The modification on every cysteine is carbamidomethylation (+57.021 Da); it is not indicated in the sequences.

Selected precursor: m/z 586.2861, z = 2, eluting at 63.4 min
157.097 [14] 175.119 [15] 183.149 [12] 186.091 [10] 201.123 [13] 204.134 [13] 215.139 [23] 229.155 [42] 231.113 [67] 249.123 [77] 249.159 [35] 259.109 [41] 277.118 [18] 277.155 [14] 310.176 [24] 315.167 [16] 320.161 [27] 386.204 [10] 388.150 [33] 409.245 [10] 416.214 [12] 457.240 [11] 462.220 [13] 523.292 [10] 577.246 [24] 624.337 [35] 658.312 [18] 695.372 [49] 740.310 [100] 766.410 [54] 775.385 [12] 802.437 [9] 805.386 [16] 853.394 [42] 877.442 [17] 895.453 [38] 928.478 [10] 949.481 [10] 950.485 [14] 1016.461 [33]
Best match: EFEAATNVYK
Reliability: firm
Mods: none
Chemical formula: C53H78N12O18
Precursor error: +1.7 ppm
Bond coverage: 7 of 9
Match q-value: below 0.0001
From protein: Uncharacterized protein aq_2088 (aq_2088, O67861)
Protein positions: 109-118
Protein's organism: Aquifex aeolicus
Precursor neutral mass: 1170.558 Da
Labelled peaks: a2+ 249.123 | y7+ 766.410 | y6+ 695.372 | b2-H2O+ 259.109 | y8+ 895.453 | y5+ 624.337 | b3-H2O+ 388.150 | y2+ 310.176 | b2+ 277.118 | y8-H2O+ 877.442 | internal-TNV 315.167 | internal-ATNV 386.204 | y3+ 409.245 | y4+ 523.292
Probably co-isolated: GVYLYDEEGK [z=2] - b2+ 157.097 | y2+ 204.134 | b3+ 320.161 | y4+ 462.220 | y5+ 577.246 | y6+ 740.310 | y7+ 853.394 | y8+ 1016.461

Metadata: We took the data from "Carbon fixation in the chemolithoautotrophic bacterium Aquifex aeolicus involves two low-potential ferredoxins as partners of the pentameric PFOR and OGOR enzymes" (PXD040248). Sample organism: Aquifex aeolicus. The protease used was trypsin. Run on Q Exactive, fragmented with HCD.